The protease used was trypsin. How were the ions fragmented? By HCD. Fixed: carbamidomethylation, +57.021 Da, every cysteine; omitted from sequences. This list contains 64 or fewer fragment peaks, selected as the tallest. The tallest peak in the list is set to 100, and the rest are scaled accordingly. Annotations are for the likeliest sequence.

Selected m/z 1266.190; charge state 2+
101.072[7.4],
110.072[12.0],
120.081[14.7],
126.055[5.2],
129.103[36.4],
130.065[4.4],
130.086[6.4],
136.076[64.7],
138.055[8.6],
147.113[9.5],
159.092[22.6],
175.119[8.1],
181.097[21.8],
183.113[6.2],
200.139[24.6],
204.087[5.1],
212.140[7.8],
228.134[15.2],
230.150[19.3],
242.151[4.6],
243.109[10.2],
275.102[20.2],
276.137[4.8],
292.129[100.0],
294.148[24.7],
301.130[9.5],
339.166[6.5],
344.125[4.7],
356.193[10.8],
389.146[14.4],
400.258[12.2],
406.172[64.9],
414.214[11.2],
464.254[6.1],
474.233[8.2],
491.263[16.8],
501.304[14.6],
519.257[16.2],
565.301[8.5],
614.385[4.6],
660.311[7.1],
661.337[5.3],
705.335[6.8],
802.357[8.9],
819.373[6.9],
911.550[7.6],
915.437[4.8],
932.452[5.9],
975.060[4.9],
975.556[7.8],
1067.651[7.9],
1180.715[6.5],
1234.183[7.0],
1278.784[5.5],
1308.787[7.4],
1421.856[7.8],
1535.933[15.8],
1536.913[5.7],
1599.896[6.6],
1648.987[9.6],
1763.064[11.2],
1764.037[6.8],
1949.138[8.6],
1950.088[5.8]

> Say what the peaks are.
147.113 (y1), 294.148 (y2), 464.254 (y4), 565.301 (y5), 975.556 (y9), 292.129 (b2), 406.172 (b3), 519.257 (b4), 705.335 (b5), 819.373 (b6), 129.103 (y1-18), 130.086 (y1-17), 230.150 (y2-64), 276.137 (y2-18), 400.258 (y4-64), 501.304 (y5-64), 614.385 (y6-64), 911.550 (y9-64), 1067.651 (y10-64), 1535.933 (y14-64), 1763.064 (y16-64), 1949.138 (y17-64), 275.102 (b2-17), 389.146 (b3-17), 802.357 (b6-17), 915.437 (b7-17), 491.263 (a4), 200.139 (NI-28 internal), 228.134 (NI internal), 242.151 (LQ internal), 243.109 (QN internal), 301.130 (WN internal), 356.193 (QNI internal), 414.214 (NIW internal), 101.072 (imm. Q), 136.076 (imm. Y), 159.092 (imm. W)

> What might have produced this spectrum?
YQNIWNINLQLRPSLITGIM(ox)K
How sure: 99%
Close rivals: -

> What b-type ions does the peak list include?
b2, b3, b4, b5 and b6.

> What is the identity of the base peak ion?
The ion b2 accounts for m/z 292.129: the first 2 residues (YQ), charge 1+.

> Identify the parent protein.
Glutathione S-transferase kappa 1 (GSTK1, Q9Y2Q3), residues 29 to 49.